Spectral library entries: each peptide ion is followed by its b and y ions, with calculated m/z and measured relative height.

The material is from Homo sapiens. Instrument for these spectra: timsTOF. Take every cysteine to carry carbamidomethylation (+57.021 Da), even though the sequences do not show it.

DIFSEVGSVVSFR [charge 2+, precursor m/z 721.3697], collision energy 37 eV
(463.219,67) (b4)
(508.288,79) (y4)
(691.330,43) (b6)
(694.388,42) (y6)
(748.351,49) (b7)
(751.410,100) (y7)
(835.383,40) (b8)
(979.521,28) (y9)

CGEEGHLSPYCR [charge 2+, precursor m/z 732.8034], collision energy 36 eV
(347.102,97) (b3)
(595.266,100) (y4)
(670.225,50) (b6)
(682.298,90) (y5)
(783.309,61) (b7)
(795.382,51) (y6)
(870.341,63) (b8)
(989.462,24) (y8)
(1247.547,31) (y10)

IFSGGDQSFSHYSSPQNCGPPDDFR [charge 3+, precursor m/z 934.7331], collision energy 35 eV
(261.160,51) (b2)
(322.187,28) (y2)
(348.192,32) (b3)
(649.294,16) (y5)
(651.780,100) (y11++)
(695.296,42) (y12++)
(746.347,17) (y6)
(803.368,30) (y7)
(863.379,61) (b16++)
(920.400,41) (b17++)
(939.421,39) (b9)
(963.399,25) (y8)
(1005.924,36) (y17++)
(1028.926,46) (b19++)
(1113.469,45) (y19++)
(1199.493,39) (y21++)
(1228.004,53) (y22++)
(1241.006,36) (b23++)
(1271.520,39) (y23++)
(1500.639,11) (b14)

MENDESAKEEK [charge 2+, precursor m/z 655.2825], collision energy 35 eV
(604.330,96) (y5)
(691.362,100) (y6)
(820.405,99) (y7)
(935.432,30) (y8)
(1034.410,63) (b9)
(1049.475,81) (y9)

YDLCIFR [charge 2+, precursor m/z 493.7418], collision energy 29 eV
(279.098,77) (b2)
(322.187,58) (y2)
(435.271,29) (y3)
(595.302,92) (y4)
(708.386,100) (y5)
(823.413,91) (y6)